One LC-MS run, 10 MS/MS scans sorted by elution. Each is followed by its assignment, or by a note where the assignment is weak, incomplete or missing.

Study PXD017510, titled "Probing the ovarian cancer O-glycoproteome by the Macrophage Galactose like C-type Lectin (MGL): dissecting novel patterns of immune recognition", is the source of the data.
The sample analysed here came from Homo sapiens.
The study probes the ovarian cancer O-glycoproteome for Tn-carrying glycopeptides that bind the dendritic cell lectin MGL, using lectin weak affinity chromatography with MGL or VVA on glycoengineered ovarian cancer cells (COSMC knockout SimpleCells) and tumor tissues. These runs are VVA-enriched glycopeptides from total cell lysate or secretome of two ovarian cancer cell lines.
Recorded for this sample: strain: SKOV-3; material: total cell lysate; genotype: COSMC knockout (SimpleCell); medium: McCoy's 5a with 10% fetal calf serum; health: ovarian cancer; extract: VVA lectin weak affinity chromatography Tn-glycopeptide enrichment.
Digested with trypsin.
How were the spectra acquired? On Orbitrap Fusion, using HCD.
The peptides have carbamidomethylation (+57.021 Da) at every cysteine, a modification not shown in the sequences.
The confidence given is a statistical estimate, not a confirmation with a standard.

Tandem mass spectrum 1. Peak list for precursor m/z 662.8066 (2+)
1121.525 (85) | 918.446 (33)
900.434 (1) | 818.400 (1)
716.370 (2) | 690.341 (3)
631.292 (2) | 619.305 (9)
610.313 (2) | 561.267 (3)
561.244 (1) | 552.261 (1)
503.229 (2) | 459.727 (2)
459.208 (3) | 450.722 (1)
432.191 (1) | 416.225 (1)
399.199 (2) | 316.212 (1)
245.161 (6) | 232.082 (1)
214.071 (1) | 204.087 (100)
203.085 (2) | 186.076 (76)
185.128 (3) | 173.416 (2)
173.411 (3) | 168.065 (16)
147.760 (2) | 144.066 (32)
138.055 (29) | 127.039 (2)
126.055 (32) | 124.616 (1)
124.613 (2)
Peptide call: no peptide assigned
Precursor neutral mass: 1323.599 Da

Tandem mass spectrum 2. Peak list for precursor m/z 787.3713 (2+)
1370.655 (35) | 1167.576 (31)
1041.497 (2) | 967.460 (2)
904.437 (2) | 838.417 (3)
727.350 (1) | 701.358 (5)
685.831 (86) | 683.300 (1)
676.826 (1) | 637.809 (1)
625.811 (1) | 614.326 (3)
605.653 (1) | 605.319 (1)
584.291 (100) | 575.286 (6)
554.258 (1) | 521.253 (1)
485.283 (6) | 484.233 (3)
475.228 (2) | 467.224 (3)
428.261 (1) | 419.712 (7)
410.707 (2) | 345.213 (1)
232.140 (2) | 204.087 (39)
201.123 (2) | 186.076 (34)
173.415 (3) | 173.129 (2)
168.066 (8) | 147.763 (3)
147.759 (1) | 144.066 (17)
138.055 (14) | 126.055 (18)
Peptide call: SLEHSEGPVGR and O-linked sugar of composition HexNAc2 (+406.159 Da), position not fixed by the fragments (prob. 90%)
Precursor neutral mass: 1572.728 Da
Marked peaks: HexNAc fragment (138.055) | HexNAc fragment (144.066) | HexNAc-2H2O (168.066) | a2 (173.129) | HexNAc-H2O (186.076) | b2 (201.123) | HexNAc (204.087) | y2 (232.140) | y8-H2O(2+) (410.707) | y8(2+) (419.712) | y4 (428.261) | b4 (467.224) | y9-H2O(2+) (475.228) | y9(2+) (484.233) | y5 (485.283) | b5 (554.258) | Y0(2+) (584.291) | y6 (614.326) | b6 (683.300) | Y1(2+) (685.831) | y7 (701.358) | y8 (838.417) | y9 (967.460) | Y0 (1167.576) | Y1 (1370.655)

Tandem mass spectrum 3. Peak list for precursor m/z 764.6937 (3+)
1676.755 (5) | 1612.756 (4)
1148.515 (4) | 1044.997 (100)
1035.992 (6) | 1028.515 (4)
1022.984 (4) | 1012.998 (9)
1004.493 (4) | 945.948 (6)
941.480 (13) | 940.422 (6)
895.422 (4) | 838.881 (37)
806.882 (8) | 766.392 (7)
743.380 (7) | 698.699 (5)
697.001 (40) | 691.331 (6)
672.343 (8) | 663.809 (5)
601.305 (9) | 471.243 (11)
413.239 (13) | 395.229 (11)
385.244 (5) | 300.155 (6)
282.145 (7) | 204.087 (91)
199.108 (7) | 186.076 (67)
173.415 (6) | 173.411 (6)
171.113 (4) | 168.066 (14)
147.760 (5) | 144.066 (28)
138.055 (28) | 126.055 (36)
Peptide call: TPTLPETM[Oxidation]SSSPTAASTTHR plus O-linked sugar of composition HexNAc1 (+203.079 Da), site not determined (prob. 90%)
Precursor neutral mass: 2291.059 Da
Marked peaks: HexNAc fragment (138.055) | HexNAc fragment (144.066) | HexNAc-2H2O (168.066) | a2 (171.113) | HexNAc-H2O (186.076) | b2 (199.108) | HexNAc (204.087) | b3-H2O (282.145) | b3 (300.155) | a4 (385.244) | b4-H2O (395.229) | b4 (413.239) | y9(2+) (471.243) | y5 (601.305) | y6 (672.343) | Y0(3+) (697.001) | y7 (743.380) | y16-CH4SO(2+) (806.882) | y16(2+) (838.881) | y17(2+) (895.422) | y9 (941.480) | y18(2+) (945.948) | y10 (1028.515) | Y0(2+) (1044.997) | b11 (1148.515) | y16-CH4SO (1612.756) | b17 (1676.755)

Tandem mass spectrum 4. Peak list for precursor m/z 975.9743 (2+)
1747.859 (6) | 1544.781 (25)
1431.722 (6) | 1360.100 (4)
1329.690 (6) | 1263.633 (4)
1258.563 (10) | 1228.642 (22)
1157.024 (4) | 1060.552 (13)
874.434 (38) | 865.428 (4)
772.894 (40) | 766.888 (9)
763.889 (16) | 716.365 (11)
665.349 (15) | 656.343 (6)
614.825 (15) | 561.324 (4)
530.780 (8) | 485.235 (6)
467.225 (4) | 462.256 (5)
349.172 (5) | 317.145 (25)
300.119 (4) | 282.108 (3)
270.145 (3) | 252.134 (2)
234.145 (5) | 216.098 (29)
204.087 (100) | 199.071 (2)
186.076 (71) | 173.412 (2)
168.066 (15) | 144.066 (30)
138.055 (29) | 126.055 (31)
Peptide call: SQTPAPSSEVVLDSK with O-linked sugar of composition HexNAc2 (+406.159 Da); the site is not settled (prob. 90%)
Precursor neutral mass: 1949.934 Da
Marked peaks: HexNAc fragment (138.055) | HexNAc fragment (144.066) | HexNAc-2H2O (168.066) | HexNAc-H2O (186.076) | b2-NH3 (199.071) | HexNAc (204.087) | b2 (216.098) | y2 (234.145) | internal TPA-H2O (252.134) | internal TPA (270.145) | b3-NH3 (300.119) | b3 (317.145) | y3 (349.172) | y4 (462.256) | b5-H2O (467.225) | b5 (485.235) | y10(2+) (530.780) | y5 (561.324) | y12(2+) (614.825) | y13-H2O(2+) (656.343) | y13(2+) (665.349) | Y0(2+) (772.894) | Y1(2+) (874.434) | y10 (1060.552) | y12 (1228.642) | y13 (1329.690) | Y0 (1544.781) | Y1 (1747.859)

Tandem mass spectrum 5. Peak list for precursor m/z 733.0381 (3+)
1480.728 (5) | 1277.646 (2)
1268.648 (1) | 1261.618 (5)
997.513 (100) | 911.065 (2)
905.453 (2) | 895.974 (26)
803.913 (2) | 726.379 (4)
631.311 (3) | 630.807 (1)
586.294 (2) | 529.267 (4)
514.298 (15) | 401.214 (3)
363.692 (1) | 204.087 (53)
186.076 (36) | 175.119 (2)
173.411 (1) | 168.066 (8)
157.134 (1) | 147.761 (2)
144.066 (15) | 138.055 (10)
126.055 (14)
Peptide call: no confident match
Precursor neutral mass: 2196.092 Da

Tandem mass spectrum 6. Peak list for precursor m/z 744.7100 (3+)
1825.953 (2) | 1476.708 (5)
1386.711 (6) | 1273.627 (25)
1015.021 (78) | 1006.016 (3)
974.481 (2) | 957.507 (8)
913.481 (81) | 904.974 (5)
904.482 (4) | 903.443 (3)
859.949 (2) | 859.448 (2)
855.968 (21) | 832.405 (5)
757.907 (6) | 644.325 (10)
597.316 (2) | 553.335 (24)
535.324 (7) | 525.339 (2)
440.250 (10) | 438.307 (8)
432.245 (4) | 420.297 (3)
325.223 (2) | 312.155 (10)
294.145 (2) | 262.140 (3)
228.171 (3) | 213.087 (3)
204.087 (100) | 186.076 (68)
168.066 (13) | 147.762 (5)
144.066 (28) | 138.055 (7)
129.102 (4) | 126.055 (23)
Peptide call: DPVKLPTTAASTPDAVDK + O-linked sugar of composition HexNAc2 (+406.159 Da) (site open) (prob. 90%)
Precursor neutral mass: 2231.108 Da
Marked peaks: y1-H2O (129.102) | HexNAc fragment (138.055) | HexNAc fragment (144.066) | HexNAc-2H2O (168.066) | HexNAc-H2O (186.076) | HexNAc (204.087) | b2 (213.087) | internal VK (228.171) | y2 (262.140) | b3-H2O (294.145) | b3 (312.155) | internal PVK (325.223) | y4 (432.245) | internal PVKL (438.307) | b4 (440.250) | a5 (525.339) | b5-H2O (535.324) | b5 (553.335) | y6 (644.325) | y15(2+) (757.907) | y8 (832.405) | y17(2+) (855.968) | y9 (903.443) | Y0(2+) (913.481) | y10 (974.481) | Y1(2+) (1015.021) | y13 (1273.627) | y14 (1386.711) | Y0 (1825.953)

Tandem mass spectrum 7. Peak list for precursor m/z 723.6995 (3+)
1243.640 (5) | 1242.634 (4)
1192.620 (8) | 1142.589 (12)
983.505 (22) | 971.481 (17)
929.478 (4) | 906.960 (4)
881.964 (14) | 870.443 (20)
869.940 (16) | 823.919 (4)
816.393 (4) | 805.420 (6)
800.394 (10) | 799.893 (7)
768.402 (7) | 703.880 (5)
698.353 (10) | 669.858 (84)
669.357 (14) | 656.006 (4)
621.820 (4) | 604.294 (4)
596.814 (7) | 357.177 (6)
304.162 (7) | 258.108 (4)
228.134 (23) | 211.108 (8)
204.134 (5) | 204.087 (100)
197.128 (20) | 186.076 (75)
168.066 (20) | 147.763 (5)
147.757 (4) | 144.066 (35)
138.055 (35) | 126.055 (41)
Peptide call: unknown
Precursor neutral mass: 2168.077 Da

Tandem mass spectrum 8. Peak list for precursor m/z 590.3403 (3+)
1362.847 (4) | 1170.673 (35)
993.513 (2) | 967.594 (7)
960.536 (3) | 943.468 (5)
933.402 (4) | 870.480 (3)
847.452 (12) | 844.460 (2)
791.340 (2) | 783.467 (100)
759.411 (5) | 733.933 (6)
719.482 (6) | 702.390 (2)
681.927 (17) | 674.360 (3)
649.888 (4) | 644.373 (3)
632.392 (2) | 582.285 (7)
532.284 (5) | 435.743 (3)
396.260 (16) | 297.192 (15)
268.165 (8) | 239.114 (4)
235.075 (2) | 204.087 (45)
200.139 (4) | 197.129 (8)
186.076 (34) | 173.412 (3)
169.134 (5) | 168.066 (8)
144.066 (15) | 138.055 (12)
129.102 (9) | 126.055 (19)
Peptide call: VPAKPILPTATVR with O-linked sugar of composition HexNAc2 (+406.159 Da) (unlocalised) (prob. 90%)
Precursor neutral mass: 1767.999 Da
Marked peaks: HexNAc fragment (138.055) | HexNAc fragment (144.066) | HexNAc-2H2O (168.066) | a2 (169.134) | HexNAc-H2O (186.076) | b2 (197.129) | internal AK (200.139) | HexNAc (204.087) | b3 (268.165) | internal PAK (297.192) | b4 (396.260) | y12(2+) (632.392) | y6 (644.373) | Y0(2+) (681.927) | b7 (719.482) | Y1(2+) (783.467) | y9 (967.594) | Y0 (1362.847)

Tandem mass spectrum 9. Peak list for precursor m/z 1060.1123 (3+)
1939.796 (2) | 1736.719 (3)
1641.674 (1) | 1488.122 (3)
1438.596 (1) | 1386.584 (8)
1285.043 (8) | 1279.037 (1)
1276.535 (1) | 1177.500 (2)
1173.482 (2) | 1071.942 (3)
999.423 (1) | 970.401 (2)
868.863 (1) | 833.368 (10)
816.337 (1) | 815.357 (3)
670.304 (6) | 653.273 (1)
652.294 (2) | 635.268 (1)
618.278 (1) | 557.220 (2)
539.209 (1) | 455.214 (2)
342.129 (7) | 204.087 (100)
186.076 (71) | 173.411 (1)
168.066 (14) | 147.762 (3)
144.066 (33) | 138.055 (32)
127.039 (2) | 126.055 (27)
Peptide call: unassigned
Precursor neutral mass: 3177.315 Da

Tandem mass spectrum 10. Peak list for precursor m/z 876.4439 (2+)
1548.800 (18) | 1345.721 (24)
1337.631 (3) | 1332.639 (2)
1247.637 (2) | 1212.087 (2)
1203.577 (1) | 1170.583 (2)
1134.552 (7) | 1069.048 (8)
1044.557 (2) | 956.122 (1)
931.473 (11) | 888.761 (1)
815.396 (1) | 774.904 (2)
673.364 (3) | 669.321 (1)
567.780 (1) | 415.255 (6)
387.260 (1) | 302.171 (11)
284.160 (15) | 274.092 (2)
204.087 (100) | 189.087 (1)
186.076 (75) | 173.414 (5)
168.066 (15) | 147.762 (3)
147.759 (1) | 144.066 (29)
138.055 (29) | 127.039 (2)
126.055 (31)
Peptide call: no confident match
Precursor neutral mass: 1750.873 Da